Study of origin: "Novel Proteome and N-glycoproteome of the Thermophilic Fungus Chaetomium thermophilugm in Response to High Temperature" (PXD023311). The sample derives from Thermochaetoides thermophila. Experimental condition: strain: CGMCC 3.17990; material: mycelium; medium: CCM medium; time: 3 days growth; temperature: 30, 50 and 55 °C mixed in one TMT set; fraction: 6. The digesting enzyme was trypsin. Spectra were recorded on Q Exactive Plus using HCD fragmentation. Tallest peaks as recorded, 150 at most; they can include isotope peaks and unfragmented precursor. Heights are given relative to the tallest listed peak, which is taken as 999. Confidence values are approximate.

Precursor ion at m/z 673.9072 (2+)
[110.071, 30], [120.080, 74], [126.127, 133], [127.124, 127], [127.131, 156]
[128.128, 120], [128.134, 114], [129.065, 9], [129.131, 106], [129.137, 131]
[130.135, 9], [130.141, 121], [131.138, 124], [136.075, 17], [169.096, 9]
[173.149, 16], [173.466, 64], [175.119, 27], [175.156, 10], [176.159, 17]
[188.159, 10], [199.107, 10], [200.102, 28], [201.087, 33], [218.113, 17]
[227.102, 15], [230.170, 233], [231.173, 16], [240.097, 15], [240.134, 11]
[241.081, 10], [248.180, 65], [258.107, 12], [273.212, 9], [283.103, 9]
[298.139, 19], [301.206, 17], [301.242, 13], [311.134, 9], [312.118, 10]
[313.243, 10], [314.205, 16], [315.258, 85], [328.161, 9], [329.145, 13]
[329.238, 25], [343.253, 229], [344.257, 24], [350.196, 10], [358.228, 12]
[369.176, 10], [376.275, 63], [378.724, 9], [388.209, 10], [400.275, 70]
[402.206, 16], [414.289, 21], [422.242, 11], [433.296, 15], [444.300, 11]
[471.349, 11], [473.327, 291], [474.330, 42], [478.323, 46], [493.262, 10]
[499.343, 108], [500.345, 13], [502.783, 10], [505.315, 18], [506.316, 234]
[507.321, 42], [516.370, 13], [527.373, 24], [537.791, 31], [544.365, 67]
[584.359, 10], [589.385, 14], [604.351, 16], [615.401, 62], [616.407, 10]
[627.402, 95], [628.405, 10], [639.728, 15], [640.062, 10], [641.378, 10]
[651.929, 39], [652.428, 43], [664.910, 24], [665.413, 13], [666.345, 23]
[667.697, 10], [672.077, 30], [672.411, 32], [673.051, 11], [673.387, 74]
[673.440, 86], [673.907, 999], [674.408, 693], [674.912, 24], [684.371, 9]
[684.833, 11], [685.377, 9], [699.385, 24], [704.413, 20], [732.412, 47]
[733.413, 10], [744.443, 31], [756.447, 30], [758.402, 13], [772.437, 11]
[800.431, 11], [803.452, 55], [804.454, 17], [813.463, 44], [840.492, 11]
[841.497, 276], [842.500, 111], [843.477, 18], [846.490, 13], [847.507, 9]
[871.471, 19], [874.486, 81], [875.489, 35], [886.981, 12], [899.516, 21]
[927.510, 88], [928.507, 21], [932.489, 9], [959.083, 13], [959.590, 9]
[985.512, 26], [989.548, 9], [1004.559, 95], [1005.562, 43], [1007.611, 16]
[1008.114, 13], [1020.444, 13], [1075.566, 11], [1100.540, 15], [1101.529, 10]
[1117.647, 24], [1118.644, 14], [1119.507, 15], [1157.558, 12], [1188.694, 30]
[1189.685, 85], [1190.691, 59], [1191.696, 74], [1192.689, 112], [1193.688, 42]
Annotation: y1 +K[TMT6plex] 376.275, y2 +P 473.327, y3 +A 544.365, y4 +A 615.401, y5 +E 744.443, y6 +P 841.497, y7 +Y 1004.559, y7++ 502.783, b1 +[TMT6plex]-L 343.253, b2 +Y 506.316, b4 +PE 732.412, b5 +A 803.452, b6 +A 874.486, a1 315.258, a2 478.323, a4 704.413, a6 846.490, prec++ 673.907, internal-AP 169.096, internal-PE-CO 199.107, internal-EA 201.087, internal-PE 227.102, internal-AAP 240.134, internal-PEA 298.139, internal-PEAA 369.176, imm. Y 136.075, intact tag 230.170, reporter 126.127, reporter 127.124, reporter 127.131, reporter 128.128, reporter 128.134, reporter 129.131, reporter 129.137, reporter 130.135, reporter 130.141, reporter 131.138, intact tag iso1 231.173, b1 iso1 344.257, y2 iso1 474.330, b2 iso1 507.321, y4 iso1 616.407, prec++ iso1 674.408, prec++ iso2 674.912, b4 iso1 733.413, b5 iso1 804.454, y6 iso1 842.500, b6 iso1 875.489, y7 iso1 1005.562
Rank 1: [TMT6plex]-LYPEAAPK[TMT6plex]
Confidence: 99%
Taxon: Chaetomium thermophilum
Precursor neutral mass: 1345.800 Da
Order not fixed by the main ion series: none